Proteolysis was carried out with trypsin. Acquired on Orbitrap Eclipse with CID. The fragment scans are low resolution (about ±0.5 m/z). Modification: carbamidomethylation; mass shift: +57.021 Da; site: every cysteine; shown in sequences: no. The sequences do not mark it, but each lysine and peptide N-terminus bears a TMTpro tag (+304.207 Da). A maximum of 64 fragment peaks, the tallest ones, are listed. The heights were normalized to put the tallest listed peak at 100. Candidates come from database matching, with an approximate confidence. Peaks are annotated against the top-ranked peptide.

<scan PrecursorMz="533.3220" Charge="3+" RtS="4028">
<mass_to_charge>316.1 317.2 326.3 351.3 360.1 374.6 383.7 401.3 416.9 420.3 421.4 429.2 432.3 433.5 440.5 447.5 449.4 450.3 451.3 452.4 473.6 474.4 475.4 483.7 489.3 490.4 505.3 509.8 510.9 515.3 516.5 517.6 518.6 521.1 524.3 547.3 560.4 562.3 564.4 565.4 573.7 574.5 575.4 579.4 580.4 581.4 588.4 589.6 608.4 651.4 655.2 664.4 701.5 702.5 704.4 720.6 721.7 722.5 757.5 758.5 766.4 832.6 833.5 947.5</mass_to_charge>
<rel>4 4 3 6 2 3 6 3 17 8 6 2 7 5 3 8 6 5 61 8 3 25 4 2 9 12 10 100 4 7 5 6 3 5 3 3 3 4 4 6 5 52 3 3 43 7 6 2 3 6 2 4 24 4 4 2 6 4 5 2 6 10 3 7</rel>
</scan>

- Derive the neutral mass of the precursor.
  1596.944 Da, obtained as 3 × (m/z − 1.00728).

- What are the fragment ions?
  383.7 y4²⁺, 416.9 b5²⁺, 451.3 y1, 452.4 y1 M+1, 474.4 b6²⁺, 509.8 b7²⁺, 560.4 a3, 574.5 b8²⁺, 580.4 y2, 581.4 y2 M+1, 588.4 b3, 589.6 b3 M+1, 651.4 y3, 701.5 b4, 702.5 b4 M+1, 766.4 y4, 832.6 b5, 833.5 b5 M+1, 947.5 b6

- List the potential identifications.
  * AVLLMDAEK: 99%

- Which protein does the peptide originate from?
  E3 ubiquitin-protein ligase NEDD4-like (NEDD4L, Q96PU5), residues 886 to 894.

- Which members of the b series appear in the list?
  b3, b4, b5, b6, b7 and b8.

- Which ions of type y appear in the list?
  y1, y2, y3 and y4.